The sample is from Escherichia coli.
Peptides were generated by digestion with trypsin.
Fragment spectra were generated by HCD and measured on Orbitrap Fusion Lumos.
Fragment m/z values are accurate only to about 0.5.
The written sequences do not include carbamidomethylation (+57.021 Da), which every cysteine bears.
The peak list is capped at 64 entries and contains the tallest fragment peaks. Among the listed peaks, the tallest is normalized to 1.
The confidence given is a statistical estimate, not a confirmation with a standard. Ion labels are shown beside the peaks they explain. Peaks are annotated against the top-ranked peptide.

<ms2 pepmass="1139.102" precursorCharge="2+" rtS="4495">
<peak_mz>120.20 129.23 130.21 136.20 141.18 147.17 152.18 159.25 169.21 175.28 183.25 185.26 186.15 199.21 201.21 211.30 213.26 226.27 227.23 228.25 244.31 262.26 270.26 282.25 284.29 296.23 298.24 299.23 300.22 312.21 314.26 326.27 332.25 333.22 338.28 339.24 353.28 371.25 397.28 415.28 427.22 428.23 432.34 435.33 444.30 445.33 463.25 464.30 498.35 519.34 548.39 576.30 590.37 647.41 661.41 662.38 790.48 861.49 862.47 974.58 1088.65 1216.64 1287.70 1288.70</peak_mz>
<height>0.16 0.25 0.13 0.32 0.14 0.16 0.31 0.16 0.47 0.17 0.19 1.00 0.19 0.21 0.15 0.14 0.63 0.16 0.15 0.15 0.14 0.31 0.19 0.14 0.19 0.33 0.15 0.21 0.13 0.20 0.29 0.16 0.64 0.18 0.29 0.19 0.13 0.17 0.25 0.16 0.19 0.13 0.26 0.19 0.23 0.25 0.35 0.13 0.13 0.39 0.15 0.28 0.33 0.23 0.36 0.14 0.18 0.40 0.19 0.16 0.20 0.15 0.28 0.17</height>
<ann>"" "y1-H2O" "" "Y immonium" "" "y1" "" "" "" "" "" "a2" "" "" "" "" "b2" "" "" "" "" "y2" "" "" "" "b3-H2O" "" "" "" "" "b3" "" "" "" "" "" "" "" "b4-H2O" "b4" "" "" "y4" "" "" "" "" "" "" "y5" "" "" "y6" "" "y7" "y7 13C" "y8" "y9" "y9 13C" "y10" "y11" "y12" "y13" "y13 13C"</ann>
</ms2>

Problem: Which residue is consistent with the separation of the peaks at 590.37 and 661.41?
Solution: The observed gap, 71.04, agrees with the residue mass of alanine (A), 71.04.

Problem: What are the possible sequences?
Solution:
1. IVTTPAYMLAQNIAEAASGIDK [good, 90%]

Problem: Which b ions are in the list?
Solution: b2, b3 and b4.

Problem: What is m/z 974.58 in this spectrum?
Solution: For m/z 974.58, the assignment is y10: the last 10 residues (IAEAASGIDK), charge 1+.